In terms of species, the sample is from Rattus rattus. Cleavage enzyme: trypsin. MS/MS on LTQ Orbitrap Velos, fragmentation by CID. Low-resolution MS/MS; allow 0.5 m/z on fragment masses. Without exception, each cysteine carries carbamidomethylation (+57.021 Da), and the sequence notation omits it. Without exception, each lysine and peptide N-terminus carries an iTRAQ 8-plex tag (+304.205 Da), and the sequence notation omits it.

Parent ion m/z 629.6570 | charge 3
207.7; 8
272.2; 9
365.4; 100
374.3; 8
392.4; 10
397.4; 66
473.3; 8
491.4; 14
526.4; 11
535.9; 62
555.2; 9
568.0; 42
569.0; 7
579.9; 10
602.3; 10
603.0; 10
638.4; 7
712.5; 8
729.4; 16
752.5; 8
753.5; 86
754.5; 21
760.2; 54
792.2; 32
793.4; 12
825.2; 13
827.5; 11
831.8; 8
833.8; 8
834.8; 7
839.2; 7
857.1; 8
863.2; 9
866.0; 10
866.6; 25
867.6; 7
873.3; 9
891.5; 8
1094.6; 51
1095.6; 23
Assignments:
- 753.5: b4
- 397.4: y6++
- 1094.6: b7
- 568.0: y9++
- 866.6: b5
- 1095.6: b7 iso1
- 754.5: b4 iso1
- 491.4: b2
- 392.4: b1
- 857.1: b12++
- 891.5: y7-NH3
- 473.3: b2-H2O
- 867.6: b5 iso1
- 638.4: b3
First choice: SVFDILDGEEM(ox)RR 99%
Modified residues: oxidation on M11; Calculated mass: 1885.9511 Da; Precursor mass error: -1.0 ppm; Matched intensity: 45%; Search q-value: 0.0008; Protein match: Cap-specific mRNA (nucleoside-2'-O-)-methyltransferase 1 (Cmtr1, Q5U2Z5)